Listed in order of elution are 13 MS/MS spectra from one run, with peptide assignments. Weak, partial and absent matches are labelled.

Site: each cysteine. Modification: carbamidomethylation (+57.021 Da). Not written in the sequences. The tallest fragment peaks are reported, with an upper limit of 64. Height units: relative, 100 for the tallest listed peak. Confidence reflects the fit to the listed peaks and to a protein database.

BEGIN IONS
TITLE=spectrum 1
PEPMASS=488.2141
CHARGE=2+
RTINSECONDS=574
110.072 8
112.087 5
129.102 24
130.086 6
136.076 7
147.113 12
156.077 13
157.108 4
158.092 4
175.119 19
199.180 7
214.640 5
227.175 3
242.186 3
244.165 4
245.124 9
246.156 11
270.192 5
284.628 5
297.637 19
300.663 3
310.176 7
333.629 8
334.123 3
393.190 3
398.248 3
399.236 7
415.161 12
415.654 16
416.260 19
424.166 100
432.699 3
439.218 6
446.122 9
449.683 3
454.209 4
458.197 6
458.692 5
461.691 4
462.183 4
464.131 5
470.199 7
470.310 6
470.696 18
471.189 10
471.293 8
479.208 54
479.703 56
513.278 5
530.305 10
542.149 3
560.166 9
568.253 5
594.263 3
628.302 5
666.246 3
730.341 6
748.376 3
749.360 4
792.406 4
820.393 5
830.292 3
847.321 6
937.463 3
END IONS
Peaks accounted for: 112.09 [imm(R-NH3)]; 129.10 [y1-H2O]; 130.09 [y1-NH3]; 136.08 [imm(Y)]; 147.11 [y1]; 270.19 [b2]; 310.18 [y2]; 333.63 [b5++]; 399.24 [b3]; 415.16 [b6++]; 446.12 [y3-NH3]; 479.21 [prec-H2O++]; 479.70 [prec-NH3++]; 513.28 [b4]; 560.17 [y4-NH3]; 666.25 [b5]
What it could be:
1) RLENDYK plus a calcium ion in place of two protons (+37.947 Da), site not determined - probable, 90%
Protein: Glycine cleavage system P protein (AXG93_1062s1130, A0A176W5Y8)
Neutral mass: 974.414 Da

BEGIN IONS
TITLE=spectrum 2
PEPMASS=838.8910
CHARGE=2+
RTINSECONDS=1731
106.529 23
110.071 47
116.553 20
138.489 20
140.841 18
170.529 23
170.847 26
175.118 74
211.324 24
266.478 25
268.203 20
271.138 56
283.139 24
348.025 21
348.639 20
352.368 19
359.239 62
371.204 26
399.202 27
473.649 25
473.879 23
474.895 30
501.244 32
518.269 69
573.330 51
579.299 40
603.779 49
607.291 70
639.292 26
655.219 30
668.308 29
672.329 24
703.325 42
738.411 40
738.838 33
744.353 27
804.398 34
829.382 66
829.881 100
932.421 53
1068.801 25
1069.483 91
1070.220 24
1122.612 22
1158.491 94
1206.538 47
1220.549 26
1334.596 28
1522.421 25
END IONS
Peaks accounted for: 110.07 [imm(H)]; 175.12 [y1]; 271.14 [b4]; 359.24 [y3]; 371.20 [a6]; 399.20 [b6]; 573.33 [y5]; 579.30 [a8]; 603.78 [y10++]; 607.29 [b8]; 639.29 [y11++]; 703.33 [y13++]; 738.84 [y14++]; 744.35 [b9]; 829.38 [prec-H2O++]; 829.88 [prec-NH3++]; 932.42 [y8]; 1069.48 [y9]; 1206.54 [y10]; 1334.60 [y12]
What it could be:
1) GAAAAGAHHEDDVDALR as its M+1 isotope - secure, 99%
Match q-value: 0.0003
Protein: C3H1-type domain-containing protein (Mp_7g14310, A0AAF6BZH8)
Neutral mass: 1675.767 Da (M+1 peak)
Residues the ladder does not order: G1-A3, E10-D12, V13-D14, A15-L16

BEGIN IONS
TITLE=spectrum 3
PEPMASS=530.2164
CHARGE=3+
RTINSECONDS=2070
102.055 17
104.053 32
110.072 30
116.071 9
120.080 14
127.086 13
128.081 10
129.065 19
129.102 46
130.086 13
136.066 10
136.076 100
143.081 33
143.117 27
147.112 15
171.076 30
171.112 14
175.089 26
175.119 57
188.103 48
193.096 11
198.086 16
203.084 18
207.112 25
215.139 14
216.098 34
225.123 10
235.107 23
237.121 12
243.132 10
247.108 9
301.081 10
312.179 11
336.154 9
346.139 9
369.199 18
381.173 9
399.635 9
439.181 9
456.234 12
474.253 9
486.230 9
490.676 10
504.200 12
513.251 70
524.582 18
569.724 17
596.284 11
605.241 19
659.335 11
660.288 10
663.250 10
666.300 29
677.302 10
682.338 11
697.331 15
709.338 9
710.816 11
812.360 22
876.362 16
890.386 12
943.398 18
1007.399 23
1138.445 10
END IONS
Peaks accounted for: 104.05 [imm(M)]; 110.07 [imm(H)]; 136.08 [imm(Y)]; 175.09 [internal AM-CO]; 175.12 [y1]; 188.10 [a2]; 198.09 [b2-H2O]; 203.08 [internal AM]; 207.11 [internal YA-CO]; 216.10 [b2]; 235.11 [internal YA]; 312.18 [y2]; 336.15 [internal TYA]; 369.20 [y3]; 381.17 [y7++]; 456.23 [y4]; 504.20 [y9++]; 513.25 [y5]; 569.72 [y10++]; 605.24 [y11++]; 660.29 [y6]; 812.36 [y8-CH4SO]; 876.36 [y8]; 943.40 [y9-CH4SO]; 1007.40 [y9]; 1138.45 [y10]
What it could be:
1) NTYAMMDTM[Oxidation]GSGHR as its M+1 isotope - secure, 99%
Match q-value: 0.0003
Neutral mass: 1587.627 Da (M+1 peak)
Residues the ladder does not order: N1-T2

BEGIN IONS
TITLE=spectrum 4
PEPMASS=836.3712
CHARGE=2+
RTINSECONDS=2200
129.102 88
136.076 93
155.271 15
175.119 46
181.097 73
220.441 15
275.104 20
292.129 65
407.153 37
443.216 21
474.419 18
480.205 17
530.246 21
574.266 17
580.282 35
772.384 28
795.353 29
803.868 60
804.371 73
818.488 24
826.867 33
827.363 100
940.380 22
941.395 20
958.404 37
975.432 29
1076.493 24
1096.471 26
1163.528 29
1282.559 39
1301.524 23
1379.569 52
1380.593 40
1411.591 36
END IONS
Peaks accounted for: 136.08 [imm(Y)]; 175.12 [y1]; 275.10 [b2-NH3]; 292.13 [b2]; 407.15 [b3]; 443.22 [y3]; 530.25 [y4]; 803.87 [prec-CH4SO++]; 804.37 [prec-CH4SO++ iso1]; 826.87 [prec-H2O++]; 827.36 [prec-NH3++]; 958.40 [y8-NH3]; 975.43 [y8]; 1076.49 [y9]; 1163.53 [y10]
What it could be:
1) YQDTSTGQM[Oxidation]LSHMR as its M+1 isotope - probable, 90%
Neutral mass: 1670.728 Da (M+1 peak)
Residues the ladder does not order: Y1-Q2, G7-L10, H12-M13

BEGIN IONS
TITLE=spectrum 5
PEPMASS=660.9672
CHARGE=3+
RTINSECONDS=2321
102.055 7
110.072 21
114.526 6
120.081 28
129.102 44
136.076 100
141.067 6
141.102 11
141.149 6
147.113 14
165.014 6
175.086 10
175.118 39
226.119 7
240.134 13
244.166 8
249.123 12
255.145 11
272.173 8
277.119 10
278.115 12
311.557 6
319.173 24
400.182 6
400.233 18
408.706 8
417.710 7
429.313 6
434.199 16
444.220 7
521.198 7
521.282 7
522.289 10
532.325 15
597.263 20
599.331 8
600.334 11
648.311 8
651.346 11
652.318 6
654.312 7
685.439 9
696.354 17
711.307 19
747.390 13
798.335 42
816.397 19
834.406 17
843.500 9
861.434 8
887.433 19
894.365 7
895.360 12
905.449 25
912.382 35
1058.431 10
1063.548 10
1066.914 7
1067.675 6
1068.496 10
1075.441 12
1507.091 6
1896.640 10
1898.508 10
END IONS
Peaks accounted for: 102.06 [imm(E)]; 110.07 [imm(H)]; 136.08 [imm(Y)]; 175.12 [y1]; 278.12 [internal YN]; 319.17 [y3]; 408.71 [b9-H2O++]; 417.71 [b9++]; 434.20 [y4]; 444.22 [b10-H2O++]; 521.28 [b6]; 522.29 [b6 iso1]; 597.26 [y5]; 600.33 [b7-H2O]; 711.31 [y6]; 798.34 [y7]; 816.40 [b9-H2O]; 834.41 [b9]; 887.43 [b10-H2O]; 894.37 [y8-H2O]; 895.36 [y8-NH3]; 905.45 [b10]; 912.38 [y8]; 1058.43 [y9-NH3]; 1068.50 [b11]; 1075.44 [y9]
What it could be:
1) VLHGGGPESAYNSNYDSGR as its M+1 isotope - secure, 99%
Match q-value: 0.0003
Neutral mass: 1979.880 Da (M+1 peak)
Residues the ladder does not order: V1-G6, P7-S9, S17-G18

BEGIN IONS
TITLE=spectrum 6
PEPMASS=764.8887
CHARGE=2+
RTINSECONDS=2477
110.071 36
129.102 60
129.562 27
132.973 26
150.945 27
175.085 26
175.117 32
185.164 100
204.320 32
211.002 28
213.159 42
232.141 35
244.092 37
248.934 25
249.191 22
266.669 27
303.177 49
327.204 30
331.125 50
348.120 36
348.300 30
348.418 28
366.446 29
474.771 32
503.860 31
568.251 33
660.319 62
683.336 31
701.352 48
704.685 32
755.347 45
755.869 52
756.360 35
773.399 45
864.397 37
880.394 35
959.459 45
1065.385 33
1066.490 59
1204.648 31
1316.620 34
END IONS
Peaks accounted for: 110.07 [imm(H)]; 175.12 [y1]; 185.16 [a2]; 213.16 [b2]; 232.14 [y2]; 303.18 [y3]; 327.20 [b3]; 660.32 [y6]; 755.87 [prec-NH3++]; 773.40 [y7]; 959.46 [y9]
What it could be:
1) IVNNGAADLGYHAGR as its M+1 isotope - secure, 98%
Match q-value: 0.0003
Neutral mass: 1527.763 Da (M+1 peak)
Residues the ladder does not order: I1-V2, N4-A6, A7-D8, G10-H12

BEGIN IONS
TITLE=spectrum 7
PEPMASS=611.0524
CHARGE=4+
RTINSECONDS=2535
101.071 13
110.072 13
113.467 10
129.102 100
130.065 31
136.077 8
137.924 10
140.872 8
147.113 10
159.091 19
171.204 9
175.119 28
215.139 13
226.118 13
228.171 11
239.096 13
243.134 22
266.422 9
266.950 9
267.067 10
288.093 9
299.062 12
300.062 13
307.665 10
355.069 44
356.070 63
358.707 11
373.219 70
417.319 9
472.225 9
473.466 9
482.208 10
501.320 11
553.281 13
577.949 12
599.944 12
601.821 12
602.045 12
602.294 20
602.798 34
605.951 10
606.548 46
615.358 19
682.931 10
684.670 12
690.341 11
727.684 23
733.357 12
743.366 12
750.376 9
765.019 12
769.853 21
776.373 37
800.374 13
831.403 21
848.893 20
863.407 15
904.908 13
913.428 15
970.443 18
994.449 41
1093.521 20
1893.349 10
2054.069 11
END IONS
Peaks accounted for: 159.09 [imm(W)]; 175.12 [y1]; 215.14 [a2]; 243.13 [b2]; 358.71 [y6++]; 373.22 [y3]; 501.32 [y4]; 606.55 [prec-NH3++++]; 615.36 [y5]; 690.34 [y17+++]; 733.36 [y18+++]; 769.85 [b13++]; 776.37 [y19+++]; 904.91 [b15-NH3++]; 913.43 [b15++]; 970.44 [b16++]
What it could be:
1) LEEPDRAEREPESWTNKPTR as its M+1 isotope - probable, 90%
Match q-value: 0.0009
Neutral mass: 2440.180 Da (M+1 peak)
Residues the ladder does not order: P4-S13, P18-T19

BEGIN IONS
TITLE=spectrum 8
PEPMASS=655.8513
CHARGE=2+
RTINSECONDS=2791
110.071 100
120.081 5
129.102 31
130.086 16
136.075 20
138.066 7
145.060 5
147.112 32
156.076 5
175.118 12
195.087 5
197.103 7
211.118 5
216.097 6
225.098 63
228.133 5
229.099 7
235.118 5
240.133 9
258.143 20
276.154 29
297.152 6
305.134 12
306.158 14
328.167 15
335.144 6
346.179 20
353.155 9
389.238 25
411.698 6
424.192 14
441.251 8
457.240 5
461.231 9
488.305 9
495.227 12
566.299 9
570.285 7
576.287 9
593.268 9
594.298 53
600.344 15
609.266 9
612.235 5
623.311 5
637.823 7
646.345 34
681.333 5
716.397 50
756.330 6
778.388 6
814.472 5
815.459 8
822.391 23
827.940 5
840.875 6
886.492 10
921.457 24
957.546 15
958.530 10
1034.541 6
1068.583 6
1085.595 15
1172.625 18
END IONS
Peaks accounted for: 110.07 [imm(H)]; 129.10 [y1-H2O]; 130.09 [y1-NH3]; 147.11 [y1]; 197.10 [a2]; 216.10 [internal SQ]; 225.10 [b2]; 229.10 [internal PM]; 258.14 [y2-H2O]; 276.15 [y2]; 328.17 [internal VPM]; 335.14 [b3-H2O]; 346.18 [b7++]; 353.16 [b3]; 389.24 [y3]; 411.70 [b8++]; 424.19 [b4]; 441.25 [internal PMVI]; 461.23 [b9++]; 488.31 [y4]; 495.23 [b5]; 566.30 [a6]; 576.29 [b6-H2O]; 594.30 [b6]; 646.35 [prec-H2O++]; 716.40 [y6]; 815.46 [y7]; 822.39 [b8]; 886.49 [y8]; 921.46 [b9]; 957.55 [y9]; 1034.54 [b10]; 1085.60 [y10]; 1172.63 [y11]
What it could be:
1) HSQAAVPMVIEK as its M+1 isotope - secure, 99%
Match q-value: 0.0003
Protein: Uncharacterized protein (AXG93_909s1070, A0A176VFA8)
Neutral mass: 1309.688 Da (M+1 peak)
Residues the ladder does not order: none

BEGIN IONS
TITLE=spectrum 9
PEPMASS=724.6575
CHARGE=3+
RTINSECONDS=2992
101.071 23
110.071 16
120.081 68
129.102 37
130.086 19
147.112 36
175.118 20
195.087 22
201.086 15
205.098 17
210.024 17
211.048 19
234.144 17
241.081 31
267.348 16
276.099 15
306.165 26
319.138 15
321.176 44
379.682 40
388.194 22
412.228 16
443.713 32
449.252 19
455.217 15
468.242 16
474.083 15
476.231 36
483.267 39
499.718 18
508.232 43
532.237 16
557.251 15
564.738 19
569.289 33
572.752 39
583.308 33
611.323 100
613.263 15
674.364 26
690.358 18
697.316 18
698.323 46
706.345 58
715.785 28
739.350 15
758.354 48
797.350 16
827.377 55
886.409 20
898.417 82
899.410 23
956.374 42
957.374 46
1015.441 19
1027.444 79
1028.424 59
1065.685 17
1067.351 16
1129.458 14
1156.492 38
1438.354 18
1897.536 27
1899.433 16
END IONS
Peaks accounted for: 101.07 [imm(Q)]; 120.08 [imm(F)]; 129.10 [y1-H2O]; 130.09 [y1-NH3]; 147.11 [y1]; 201.09 [internal EA]; 234.14 [y2]; 276.10 [internal QM[Oxidation]]; 306.17 [b6++]; 321.18 [y3]; 379.68 [b7++]; 412.23 [b4]; 443.71 [b8++]; 468.24 [y4]; 483.27 [b5]; 499.72 [b9-NH3++]; 508.23 [b9++]; 569.29 [y5]; 572.75 [b10++]; 611.32 [b6]; 698.32 [y6]; 758.35 [b7]; 827.38 [y7]; 886.41 [b8]; 898.42 [y8]; 1027.44 [y9]; 1156.49 [y10]
What it could be:
1) RPASAQM[Oxidation]QEEEAEETFSSK as its M+1 isotope - secure, 99%
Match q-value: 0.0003
Protein: Wbp11/ELF5/Saf1 N-terminal domain-containing protein (AXG93_40s1150, A0A176WBL2)
Neutral mass: 2170.951 Da (M+1 peak)
Residues the ladder does not order: R1-S4

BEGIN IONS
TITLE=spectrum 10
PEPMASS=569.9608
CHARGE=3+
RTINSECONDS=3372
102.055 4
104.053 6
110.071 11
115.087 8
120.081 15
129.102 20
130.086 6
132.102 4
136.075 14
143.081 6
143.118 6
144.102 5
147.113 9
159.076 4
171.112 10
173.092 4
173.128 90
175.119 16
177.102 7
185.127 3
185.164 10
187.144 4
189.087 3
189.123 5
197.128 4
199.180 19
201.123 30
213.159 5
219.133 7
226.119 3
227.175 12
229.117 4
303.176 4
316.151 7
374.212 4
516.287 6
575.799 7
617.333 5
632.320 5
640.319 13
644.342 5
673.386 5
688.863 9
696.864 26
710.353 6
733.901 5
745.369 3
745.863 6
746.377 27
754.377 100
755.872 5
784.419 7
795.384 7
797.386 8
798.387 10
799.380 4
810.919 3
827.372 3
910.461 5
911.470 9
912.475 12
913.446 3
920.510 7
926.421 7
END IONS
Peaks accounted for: 102.06 [imm(E)]; 136.08 [imm(Y)]; 173.13 [a2]; 175.12 [y1]; 201.12 [b2]; 229.12 [internal LD]; 316.15 [b3]; 516.29 [y4]; 575.80 [y9++]; 617.33 [y5]; 640.32 [y10++]; 696.86 [y11++]; 710.35 [b12++]; 745.37 [y12-H2O++]; 745.86 [y12-NH3++]; 754.38 [y12++]; 810.92 [y13++]; 910.46 [b8-H2O]
What it could be:
1) SLDIERP[Oxidation]TYTNLNR - favoured, 70%
Neutral mass: 1706.861 Da

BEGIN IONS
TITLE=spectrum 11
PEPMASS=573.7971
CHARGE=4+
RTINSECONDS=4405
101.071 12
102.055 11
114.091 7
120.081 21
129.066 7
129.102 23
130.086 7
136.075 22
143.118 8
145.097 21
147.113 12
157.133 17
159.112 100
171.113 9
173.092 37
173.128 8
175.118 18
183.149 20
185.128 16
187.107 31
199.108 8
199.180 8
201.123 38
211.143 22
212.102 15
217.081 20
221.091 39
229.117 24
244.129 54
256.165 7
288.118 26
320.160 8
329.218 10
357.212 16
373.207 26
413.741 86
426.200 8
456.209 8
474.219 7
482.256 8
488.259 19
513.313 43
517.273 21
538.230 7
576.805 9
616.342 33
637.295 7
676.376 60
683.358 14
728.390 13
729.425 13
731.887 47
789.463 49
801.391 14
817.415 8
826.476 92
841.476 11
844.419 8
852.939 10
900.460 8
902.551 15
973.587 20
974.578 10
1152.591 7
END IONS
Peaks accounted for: 102.06 [imm(E)]; 120.08 [imm(F)]; 129.10 [y1-H2O]; 130.09 [y1-NH3]; 147.11 [y1]; 159.11 [a2]; 187.11 [b2]; 256.17 [internal ALA]; 288.12 [internal TDA]; 373.21 [y3]; 426.20 [internal PNVD]; 456.21 [b5-H2O]; 474.22 [b5]; 488.26 [y12+++]; 576.81 [y9++]; 683.36 [y11++]; 731.89 [y12++]; 817.42 [y14++]; 844.42 [y15-NH3++]; 852.94 [y15++]; 1152.59 [y9]
What it could be:
1) SVTDALAGNPNVDFNFKKPEK as its M+1 isotope - probable, 90%
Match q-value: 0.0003
Neutral mass: 2291.159 Da (M+1 peak)
Residues the ladder does not order: S1-V2, T3-A5, G8-N9, N11-V12, D13-K18, P19-E20

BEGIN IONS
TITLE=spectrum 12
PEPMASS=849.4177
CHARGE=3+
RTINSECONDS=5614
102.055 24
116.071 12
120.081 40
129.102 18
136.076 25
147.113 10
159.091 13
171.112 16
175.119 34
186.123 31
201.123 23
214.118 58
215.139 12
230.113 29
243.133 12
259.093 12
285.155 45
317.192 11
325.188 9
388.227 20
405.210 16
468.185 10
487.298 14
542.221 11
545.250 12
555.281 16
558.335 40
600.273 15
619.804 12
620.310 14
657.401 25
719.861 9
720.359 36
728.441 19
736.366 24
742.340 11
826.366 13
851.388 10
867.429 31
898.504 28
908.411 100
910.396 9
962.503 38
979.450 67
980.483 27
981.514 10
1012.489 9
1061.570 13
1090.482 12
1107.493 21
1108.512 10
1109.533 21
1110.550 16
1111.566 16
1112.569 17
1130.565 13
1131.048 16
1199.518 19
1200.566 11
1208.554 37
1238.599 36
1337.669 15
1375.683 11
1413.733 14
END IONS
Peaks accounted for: 102.06 [imm(E)]; 120.08 [imm(F)]; 171.11 [internal AV]; 175.12 [y1]; 201.12 [internal IS]; 215.14 [internal LT]; 230.11 [internal TQ]; 243.13 [internal LE]; 259.09 [internal EE]; 405.21 [y3]; 545.25 [y10-H2O++]; 555.28 [b10++]; 619.80 [b11++]; 620.31 [b11++ iso1]; 719.86 [b13++]; 720.36 [b7]; 736.37 [y6]; 851.39 [y7]; 867.43 [b8]; 908.41 [y8]; 962.50 [b9-H2O]; 979.45 [y9]; 1090.48 [y10-NH3]; 1107.49 [y10]; 1208.55 [y11]; 1238.60 [b11]; 1337.67 [b12]
What it could be:
1) DPISHAVFLEEVTQAGDSMLTER as its M+1 isotope - secure, 99%
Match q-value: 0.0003
Protein: Conserved oligomeric Golgi complex subunit 5 (AXG93_2145s1930, A0A176VZR9)
Neutral mass: 2545.231 Da (M+1 peak)
Residues the ladder does not order: D1-V7, L9-E10, S18-L20, T21-E22

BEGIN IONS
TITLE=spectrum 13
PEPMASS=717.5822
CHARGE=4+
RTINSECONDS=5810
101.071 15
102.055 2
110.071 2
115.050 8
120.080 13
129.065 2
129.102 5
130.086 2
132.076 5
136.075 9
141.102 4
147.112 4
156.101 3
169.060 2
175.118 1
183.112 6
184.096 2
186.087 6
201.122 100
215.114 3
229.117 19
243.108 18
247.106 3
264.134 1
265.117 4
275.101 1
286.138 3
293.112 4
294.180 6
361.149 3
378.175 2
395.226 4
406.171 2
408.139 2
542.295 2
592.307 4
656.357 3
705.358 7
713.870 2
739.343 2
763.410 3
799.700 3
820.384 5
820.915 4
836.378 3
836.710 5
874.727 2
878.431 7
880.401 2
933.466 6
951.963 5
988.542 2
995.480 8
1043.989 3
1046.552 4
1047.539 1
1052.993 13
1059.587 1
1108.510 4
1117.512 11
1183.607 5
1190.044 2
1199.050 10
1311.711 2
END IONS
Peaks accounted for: 101.07 [a1]; 102.06 [imm(E)]; 129.10 [y1-H2O]; 130.09 [y1-NH3]; 147.11 [y1]; 705.36 [y6]; 1047.54 [y9]
What it could be:
1) QQSSSIGQGLGQM[Oxidation]EEDEDVKSWGLDK - outside chance, 35%
Neutral mass: 2866.300 Da

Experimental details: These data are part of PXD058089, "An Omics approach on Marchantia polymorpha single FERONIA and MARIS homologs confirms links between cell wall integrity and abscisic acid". Organism: Marchantia polymorpha. Experimental condition: run type: fraction series; material: thallus with rhizoids; pooled conditions: Tak-1, Tak-2, Mpfer-1, Mpmri-1; extract: strong cation exchange fractionation; fraction: SCX fraction 8. The peptides come from proteins digested with trypsin. Fragmentation: HCD; instrument: Q Exactive Plus.